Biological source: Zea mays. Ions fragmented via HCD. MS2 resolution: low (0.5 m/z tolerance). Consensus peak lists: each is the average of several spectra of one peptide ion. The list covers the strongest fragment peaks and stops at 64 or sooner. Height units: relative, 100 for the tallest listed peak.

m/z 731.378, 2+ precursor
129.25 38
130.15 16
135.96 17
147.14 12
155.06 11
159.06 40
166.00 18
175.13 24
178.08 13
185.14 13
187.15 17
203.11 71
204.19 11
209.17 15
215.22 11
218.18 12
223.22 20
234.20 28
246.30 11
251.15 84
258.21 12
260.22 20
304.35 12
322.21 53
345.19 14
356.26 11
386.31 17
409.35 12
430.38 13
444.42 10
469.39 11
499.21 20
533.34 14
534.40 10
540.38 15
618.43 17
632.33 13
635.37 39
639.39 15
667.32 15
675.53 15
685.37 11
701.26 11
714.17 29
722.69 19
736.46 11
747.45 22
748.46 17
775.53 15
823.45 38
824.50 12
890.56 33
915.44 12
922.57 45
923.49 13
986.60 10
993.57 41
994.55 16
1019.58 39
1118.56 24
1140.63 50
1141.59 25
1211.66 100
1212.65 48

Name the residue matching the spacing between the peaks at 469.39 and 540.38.
The residue mass of alanine (A) is 71.04, which matches the gap of 70.99.

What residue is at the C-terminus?
R = arginine.

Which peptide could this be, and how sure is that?
- LHAFAVSTPEYAR - 0.99

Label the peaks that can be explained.
y1 at 175.13, y2 at 246.30, y3 at 409.35, y5 at 635.37, y6 at 736.46, y7 at 823.45, y8 at 922.57, y9 at 993.57, y10 at 1140.63, y11 at 1211.66, b2 at 251.15, b3 at 322.21, b4 at 469.39, b5 at 540.38, b6 at 639.39, a2 at 223.22, precursor-H2O²⁺ at 722.69, y7 iso1 at 824.50, y8 iso1 at 923.49, y9 iso1 at 994.55, y10 iso1 at 1141.59, y11 iso1 at 1212.65